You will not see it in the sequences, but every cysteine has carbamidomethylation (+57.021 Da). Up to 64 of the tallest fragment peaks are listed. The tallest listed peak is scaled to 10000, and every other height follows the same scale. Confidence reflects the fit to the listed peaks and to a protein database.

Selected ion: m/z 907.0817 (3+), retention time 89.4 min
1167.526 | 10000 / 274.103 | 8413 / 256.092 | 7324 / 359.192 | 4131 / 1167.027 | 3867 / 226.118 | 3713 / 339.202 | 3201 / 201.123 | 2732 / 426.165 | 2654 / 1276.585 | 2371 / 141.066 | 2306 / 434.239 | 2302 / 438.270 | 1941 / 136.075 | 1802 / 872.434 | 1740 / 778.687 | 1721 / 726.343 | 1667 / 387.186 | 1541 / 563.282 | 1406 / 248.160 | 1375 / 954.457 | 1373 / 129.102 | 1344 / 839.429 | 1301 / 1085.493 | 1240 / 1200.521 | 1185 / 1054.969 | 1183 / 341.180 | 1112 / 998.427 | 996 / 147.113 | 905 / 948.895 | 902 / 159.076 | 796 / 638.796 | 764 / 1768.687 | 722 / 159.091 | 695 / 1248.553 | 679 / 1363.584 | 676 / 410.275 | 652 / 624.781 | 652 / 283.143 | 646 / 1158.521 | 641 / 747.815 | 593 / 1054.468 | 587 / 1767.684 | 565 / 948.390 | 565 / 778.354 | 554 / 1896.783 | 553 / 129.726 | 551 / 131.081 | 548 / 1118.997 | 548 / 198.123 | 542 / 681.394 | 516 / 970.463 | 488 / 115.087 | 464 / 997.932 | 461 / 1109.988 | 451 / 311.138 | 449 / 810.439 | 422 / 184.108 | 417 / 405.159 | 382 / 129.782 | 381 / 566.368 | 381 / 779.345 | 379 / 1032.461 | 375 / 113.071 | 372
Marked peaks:
ion	m/z
y1-H2O	129.102
a2	131.081
Imm-Y	136.075
b2-H2O	141.066
y1	147.113
b2	159.076
Imm-W	159.091
internal PQ-CO	198.123
internal PQ	226.118
y2	248.160
b3-H2O	256.092
b3	274.103
internal IPQ	339.202
a4	359.192
b4	387.186
y3	434.239
internal PQLV	438.270
y4	563.282
internal PQLVK	566.368
internal PQLVKD	681.394
y5	726.343
y6	839.429
y14^2	948.390
y14^2+i	948.895
y7	954.457
y15^2	997.932
y15^2+i	998.427
y16^2	1054.468
y16^2+i	1054.969
y8	1085.493
y17-NH3^2	1109.988
y18-NH3^2	1158.521
y18^2	1167.027
y18^2+i	1167.526
y9	1200.521
y10	1363.584
y13	1767.684
y13+i	1768.687
Assignment: GTDIPQLVKDECYDMDLYEWTK 0.99
Modified residues: only the fixed ones
Calculated mass: 2718.2193 Da
Intensity explained: 76%
Cleavages seen: 17 of 21
Residues whose order the peaks leave open: G1-T2, P5-Q6, D10-C12

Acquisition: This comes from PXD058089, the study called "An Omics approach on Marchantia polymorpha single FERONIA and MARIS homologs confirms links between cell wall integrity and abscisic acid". Organism: Marchantia polymorpha. The study compares Marchantia polymorpha knock-down mutants of the FERONIA homolog (Mpfer-1) and the MARIS homolog (Mpmri-1) with wild-type Tak-1 and Tak-2 by transcriptomics and proteomics. It asks how these cell wall integrity components regulate defense and abscisic acid responses. The sample: run type: fraction series; material: thallus with rhizoids; pooled conditions: Tak-1, Tak-2, Mpfer-1, Mpmri-1; extract: strong cation exchange fractionation; fraction: SCX fraction 7. The peptides result from digestion with trypsin. Precursors were fragmented using HCD; instrument: Q Exactive Plus.